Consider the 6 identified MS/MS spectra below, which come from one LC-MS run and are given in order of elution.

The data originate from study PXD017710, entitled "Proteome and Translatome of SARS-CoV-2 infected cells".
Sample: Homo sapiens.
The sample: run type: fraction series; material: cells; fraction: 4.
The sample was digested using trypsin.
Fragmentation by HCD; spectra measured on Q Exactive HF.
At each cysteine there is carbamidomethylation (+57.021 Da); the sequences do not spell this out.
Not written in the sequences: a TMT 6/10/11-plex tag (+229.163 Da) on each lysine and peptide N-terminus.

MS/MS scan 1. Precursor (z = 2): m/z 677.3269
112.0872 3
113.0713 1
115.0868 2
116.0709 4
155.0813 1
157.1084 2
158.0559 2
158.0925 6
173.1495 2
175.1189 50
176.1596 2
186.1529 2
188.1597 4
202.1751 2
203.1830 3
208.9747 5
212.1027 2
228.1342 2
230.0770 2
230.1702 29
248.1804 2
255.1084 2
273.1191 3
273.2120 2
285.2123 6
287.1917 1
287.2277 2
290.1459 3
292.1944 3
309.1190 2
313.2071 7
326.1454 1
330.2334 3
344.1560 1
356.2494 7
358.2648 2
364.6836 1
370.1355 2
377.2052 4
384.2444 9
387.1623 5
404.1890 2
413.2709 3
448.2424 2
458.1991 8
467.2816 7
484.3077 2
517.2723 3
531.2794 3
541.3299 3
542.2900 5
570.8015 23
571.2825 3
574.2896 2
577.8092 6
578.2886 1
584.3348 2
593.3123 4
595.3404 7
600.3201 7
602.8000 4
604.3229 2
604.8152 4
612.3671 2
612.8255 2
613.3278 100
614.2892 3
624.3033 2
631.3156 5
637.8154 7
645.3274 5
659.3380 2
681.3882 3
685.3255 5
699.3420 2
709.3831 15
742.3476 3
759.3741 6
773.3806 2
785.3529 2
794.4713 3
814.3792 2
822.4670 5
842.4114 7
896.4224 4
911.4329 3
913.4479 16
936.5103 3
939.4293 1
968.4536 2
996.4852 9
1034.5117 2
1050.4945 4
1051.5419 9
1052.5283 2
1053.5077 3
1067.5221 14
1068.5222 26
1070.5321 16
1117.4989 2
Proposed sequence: M[Oxidation]AM[Oxidation]QNLNDR
Estimated probability: 0.99
Formula: C50[13C]4H93N16[15N]O19S2; Explained intensity: 29%; Bonds covered: 8 of 8; Species: Homo sapiens
Ions assigned: 112.0872 imm(R-NH3); 157.1084 y1-H2O; 158.0925 y1-NH3; 175.1189 y1; 230.1702 intact tag; 273.1191 y2-NH3; 290.1459 y2; 377.2052 b1; 384.2444 b2-CH4SO; 387.1623 y3-NH3; 404.1890 y3; 448.2424 b2; 517.2723 y4; 531.2794 b3-CH4SO; 614.2892 y5-NH3; 631.3156 y5; 645.3274 parent-CH4SO++; 659.3380 b4-CH4SO; 742.3476 y6-NH3; 759.3741 y6; 773.3806 b5-CH4SO; 842.4114 y7-CH4SO; 913.4479 y8-CH4SO

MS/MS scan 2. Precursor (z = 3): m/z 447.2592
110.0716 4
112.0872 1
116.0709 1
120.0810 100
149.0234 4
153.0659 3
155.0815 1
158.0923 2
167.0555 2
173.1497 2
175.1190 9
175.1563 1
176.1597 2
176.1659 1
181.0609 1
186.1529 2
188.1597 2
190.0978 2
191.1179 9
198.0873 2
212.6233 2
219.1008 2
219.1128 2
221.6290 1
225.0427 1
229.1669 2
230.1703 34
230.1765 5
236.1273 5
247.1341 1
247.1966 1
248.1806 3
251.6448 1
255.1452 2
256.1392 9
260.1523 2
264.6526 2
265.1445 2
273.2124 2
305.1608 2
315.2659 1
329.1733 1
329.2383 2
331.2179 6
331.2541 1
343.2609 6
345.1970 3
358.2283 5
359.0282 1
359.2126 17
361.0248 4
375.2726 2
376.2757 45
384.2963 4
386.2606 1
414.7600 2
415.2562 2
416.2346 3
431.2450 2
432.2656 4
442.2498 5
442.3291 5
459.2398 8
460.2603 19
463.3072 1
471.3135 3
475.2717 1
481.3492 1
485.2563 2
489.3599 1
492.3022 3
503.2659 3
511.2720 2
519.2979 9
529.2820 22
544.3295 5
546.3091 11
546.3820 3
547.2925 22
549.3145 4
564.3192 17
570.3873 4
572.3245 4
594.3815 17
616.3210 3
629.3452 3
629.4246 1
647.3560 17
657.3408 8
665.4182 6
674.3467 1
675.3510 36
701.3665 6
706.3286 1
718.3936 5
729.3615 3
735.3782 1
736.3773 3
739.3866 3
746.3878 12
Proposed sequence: ETSQAFAK
Estimated probability: 0.98
Formula: C54[13C]8H100N12[15N]2O18; Explained intensity: 63%; Bonds covered: 6 of 7; Species: Homo sapiens
Ions assigned: 120.0810 imm(F); 191.1179 AF-CO internal; 219.1128 AF internal; 230.1703 intact tag; 331.2179 a1; 359.2126 b1; 376.2757 y1; 432.2656 a2; 442.2498 b2-H2O; 460.2603 b2; 519.2979 a3; 529.2820 b3-H2O; 547.2925 b3; 594.3815 y3; 647.3560 a4; 657.3408 b4-H2O; 665.4182 y4; 675.3510 b4; 718.3936 a5; 729.3615 b5-NH3; 746.3878 b5

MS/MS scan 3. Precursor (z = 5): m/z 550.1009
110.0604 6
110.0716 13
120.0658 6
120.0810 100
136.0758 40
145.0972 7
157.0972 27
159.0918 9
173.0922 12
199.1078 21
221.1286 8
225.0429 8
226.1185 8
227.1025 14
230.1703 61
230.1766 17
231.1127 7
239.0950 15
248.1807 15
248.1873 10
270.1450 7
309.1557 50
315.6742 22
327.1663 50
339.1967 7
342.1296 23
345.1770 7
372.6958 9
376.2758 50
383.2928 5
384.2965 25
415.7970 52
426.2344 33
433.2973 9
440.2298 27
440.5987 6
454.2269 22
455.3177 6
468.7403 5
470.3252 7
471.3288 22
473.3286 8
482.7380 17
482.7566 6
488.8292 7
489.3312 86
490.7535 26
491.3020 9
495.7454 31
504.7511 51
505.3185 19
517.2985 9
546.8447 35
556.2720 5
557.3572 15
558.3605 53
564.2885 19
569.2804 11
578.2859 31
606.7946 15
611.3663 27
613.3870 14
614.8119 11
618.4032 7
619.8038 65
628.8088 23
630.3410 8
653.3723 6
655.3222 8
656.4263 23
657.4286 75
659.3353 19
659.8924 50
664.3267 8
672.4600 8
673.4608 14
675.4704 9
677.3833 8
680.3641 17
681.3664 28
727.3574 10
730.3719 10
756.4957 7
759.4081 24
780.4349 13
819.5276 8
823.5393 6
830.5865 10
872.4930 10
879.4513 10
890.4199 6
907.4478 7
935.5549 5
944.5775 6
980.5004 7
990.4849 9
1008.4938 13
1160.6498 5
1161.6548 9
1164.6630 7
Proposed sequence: REDGGYTFTATPEDFPKK
Estimated probability: 0.99
Formula: C116[13C]12H195N26[15N]3O37; Explained intensity: 50%; Bonds covered: 13 of 17; Species: Homo sapiens
Ions assigned: 120.0810 imm(F); 136.0758 imm(Y); 145.0972 TA-CO internal; 173.0922 TA internal; 199.1078 TP internal; 227.1025 PE internal; 230.1703 intact tag; 270.1450 ATP internal; 315.6742 b3++; 342.1296 PED internal; 372.6958 b5++; 376.2758 y1; 415.7970 y3++; 454.2269 b6++; 455.3177 PK internal; 489.3312 y4++; 495.7454 b7-H2O++; 504.7511 b7++; 546.8447 y5++; 569.2804 b8-H2O++; 578.2859 b8++; 611.3663 y6++; 619.8038 b9-H2O++; 628.8088 b9++; 630.3410 b3; 655.3222 b10-H2O++; 659.8924 y7++; 664.3267 b10++; 727.3574 b5-NH3; 830.5865 y3; 879.4513 a6; 890.4199 b6-NH3; 907.4478 b6; 980.5004 a7; 990.4849 b7-H2O; 1008.4938 b7

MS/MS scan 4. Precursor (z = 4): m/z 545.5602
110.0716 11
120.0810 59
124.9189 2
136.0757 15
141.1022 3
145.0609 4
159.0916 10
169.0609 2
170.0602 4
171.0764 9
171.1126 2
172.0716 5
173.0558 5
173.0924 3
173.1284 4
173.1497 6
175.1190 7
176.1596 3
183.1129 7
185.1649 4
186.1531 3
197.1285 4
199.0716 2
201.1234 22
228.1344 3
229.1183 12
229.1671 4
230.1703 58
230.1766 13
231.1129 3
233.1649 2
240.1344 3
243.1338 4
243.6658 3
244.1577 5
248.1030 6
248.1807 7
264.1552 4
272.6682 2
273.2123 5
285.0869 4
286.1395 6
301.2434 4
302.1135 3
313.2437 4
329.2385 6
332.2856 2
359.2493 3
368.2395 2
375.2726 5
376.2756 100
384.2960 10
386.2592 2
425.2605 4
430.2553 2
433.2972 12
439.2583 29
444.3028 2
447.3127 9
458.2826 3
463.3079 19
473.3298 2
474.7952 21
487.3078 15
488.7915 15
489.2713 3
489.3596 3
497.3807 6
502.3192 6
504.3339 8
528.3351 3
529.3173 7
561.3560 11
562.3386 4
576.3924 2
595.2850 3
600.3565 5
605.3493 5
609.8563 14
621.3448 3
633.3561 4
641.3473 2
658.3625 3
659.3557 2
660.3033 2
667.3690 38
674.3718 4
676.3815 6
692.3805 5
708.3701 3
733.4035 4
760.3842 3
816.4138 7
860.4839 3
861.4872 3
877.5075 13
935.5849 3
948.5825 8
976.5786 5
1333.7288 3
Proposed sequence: RYTLNVLEDLGDGQK
Estimated probability: 0.99
Formula: C90[13C]8H161N23[15N]2O30; Explained intensity: 45%; Bonds covered: 9 of 14; Species: Homo sapiens
Ions assigned: 136.0757 imm(Y); 230.1703 intact tag; 244.1577 y2-NH3++; 272.6682 y3-NH3++; 286.1395 DLG internal; 359.2493 y1-NH3; 376.2756 y1; 430.2553 b5-H2O++; 439.2583 b5++; 487.3078 y2-NH3; 488.7915 b6++; 504.3339 y2; 561.3560 y3; 609.8563 b8++; 633.3561 b3-NH3; 659.3557 y4-NH3; 667.3690 b9++; 676.3815 y4; 733.4035 y5; 860.4839 b5-NH3; 877.5075 b5; 948.5825 a6; 976.5786 b6; 1333.7288 b9

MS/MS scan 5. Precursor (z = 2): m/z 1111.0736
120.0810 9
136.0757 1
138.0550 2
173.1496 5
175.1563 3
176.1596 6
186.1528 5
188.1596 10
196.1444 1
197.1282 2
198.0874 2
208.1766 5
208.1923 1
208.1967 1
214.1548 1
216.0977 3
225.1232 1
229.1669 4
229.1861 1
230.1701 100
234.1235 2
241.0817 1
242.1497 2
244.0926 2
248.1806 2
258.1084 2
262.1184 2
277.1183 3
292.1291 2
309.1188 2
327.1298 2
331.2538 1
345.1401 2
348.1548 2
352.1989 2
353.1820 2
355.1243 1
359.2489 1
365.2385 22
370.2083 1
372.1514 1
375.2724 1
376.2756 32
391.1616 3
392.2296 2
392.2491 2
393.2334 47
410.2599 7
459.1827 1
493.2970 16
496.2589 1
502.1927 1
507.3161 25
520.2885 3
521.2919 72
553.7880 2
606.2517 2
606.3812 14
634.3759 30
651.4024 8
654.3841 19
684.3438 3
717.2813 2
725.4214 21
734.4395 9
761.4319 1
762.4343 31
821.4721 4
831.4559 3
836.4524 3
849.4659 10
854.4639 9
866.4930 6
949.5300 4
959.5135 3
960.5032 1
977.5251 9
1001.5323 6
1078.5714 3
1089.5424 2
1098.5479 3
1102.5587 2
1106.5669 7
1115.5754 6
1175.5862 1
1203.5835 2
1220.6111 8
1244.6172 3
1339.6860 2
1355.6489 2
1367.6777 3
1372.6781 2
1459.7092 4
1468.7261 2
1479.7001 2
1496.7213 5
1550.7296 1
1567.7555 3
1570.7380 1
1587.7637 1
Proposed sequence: YQLQSQENFEAFMK
Estimated probability: 0.99
Formula: C95[13C]8H155N21[15N]2O29S; Explained intensity: 85%; Bonds covered: 13 of 13; Species: Homo sapiens
Ions assigned: 120.0810 imm(F); 136.0757 imm(Y); 198.0874 QS-H2O internal; 214.1548 QL-CO internal; 216.0977 QS internal; 230.1701 intact tag; 234.1235 NF-CO internal; 242.1497 QL internal; 244.0926 EN internal; 258.1084 QE internal; 262.1184 NF internal; 277.1183 FE internal; 327.1298 SQE-H2O internal; 345.1401 SQE internal; 348.1548 FEA internal; 359.2489 y1-NH3; 365.2385 a1; 370.2083 QLQ internal; 372.1514 QEN internal; 376.2756 y1; 391.1616 ENF internal; 393.2334 b1; 459.1827 SQEN internal; 493.2970 a2; 507.3161 y2; 521.2919 b2; 606.3812 a3; 634.3759 b3; 654.3841 y3; 725.4214 y4; 734.4395 a4; 762.4343 b4; 821.4721 a5; 831.4559 b5-H2O; 836.4524 y5-H2O; 849.4659 b5; 854.4639 y5; 949.5300 a6; 959.5135 b6-H2O; 960.5032 b6-NH3; 977.5251 b6; 1001.5323 y6; 1078.5714 a7; 1089.5424 b7-NH3; 1098.5479 y7-NH3; 1102.5587 parent-NH3++; 1106.5669 b7; 1115.5754 y7; 1203.5835 b8-NH3; 1220.6111 b8; 1244.6172 y8; 1339.6860 a9; 1355.6489 y9-NH3; 1367.6777 b9; 1372.6781 y9; 1459.7092 y10; 1468.7261 a10; 1479.7001 b10-NH3; 1496.7213 b10; 1550.7296 b11-NH3; 1567.7555 b11; 1570.7380 y11-NH3; 1587.7637 y11

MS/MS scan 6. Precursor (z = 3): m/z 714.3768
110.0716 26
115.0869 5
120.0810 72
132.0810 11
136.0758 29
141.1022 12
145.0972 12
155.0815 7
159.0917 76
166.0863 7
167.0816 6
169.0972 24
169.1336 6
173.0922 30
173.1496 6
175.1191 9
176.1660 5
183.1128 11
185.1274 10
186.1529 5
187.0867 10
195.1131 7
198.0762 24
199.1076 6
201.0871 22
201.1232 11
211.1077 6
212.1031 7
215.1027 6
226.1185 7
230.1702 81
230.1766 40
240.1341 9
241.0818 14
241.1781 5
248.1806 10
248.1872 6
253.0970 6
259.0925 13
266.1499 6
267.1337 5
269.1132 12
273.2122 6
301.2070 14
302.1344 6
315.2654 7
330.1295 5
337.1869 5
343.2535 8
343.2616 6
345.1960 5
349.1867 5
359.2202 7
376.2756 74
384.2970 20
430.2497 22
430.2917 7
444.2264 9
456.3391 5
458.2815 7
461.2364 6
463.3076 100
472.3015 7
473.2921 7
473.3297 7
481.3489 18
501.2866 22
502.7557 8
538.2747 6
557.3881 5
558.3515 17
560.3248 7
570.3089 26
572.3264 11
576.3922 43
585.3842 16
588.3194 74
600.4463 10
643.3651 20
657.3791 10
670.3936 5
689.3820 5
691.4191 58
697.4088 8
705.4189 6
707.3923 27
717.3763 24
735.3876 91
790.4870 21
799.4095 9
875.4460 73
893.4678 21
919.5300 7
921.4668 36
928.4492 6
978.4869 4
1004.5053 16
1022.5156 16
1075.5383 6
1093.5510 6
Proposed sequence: AEASFWTAEEVDLSK
Estimated probability: 0.99
Formula: C91[13C]8H151N19[15N]2O31; Explained intensity: 62%; Bonds covered: 14 of 14; Species: Homo sapiens
Ions assigned: 120.0810 imm(F); 145.0972 TA-CO internal; 155.0815 TA-H2O internal; 159.0917 imm(W); 173.0922 TA internal; 183.1128 LS-H2O internal; 201.0871 EA internal; 201.1232 LS internal; 215.1027 VD internal; 230.1702 intact tag; 241.0818 EE-H2O internal; 259.0925 EE internal; 273.2122 a1; 301.2070 b1; 302.1344 TAE internal; 330.1295 AEE internal; 376.2756 y1; 430.2497 b2; 463.3076 y2; 473.2921 a3; 501.2866 b3; 560.3248 a4; 570.3089 b4-H2O; 576.3922 y3; 588.3194 b4; 691.4191 y4; 707.3923 a5; 717.3763 b5-H2O; 735.3876 b5; 790.4870 y5; 893.4678 a6; 919.5300 y6; 921.4668 b6; 1004.5053 b7-H2O; 1022.5156 b7; 1075.5383 b8-H2O; 1093.5510 b8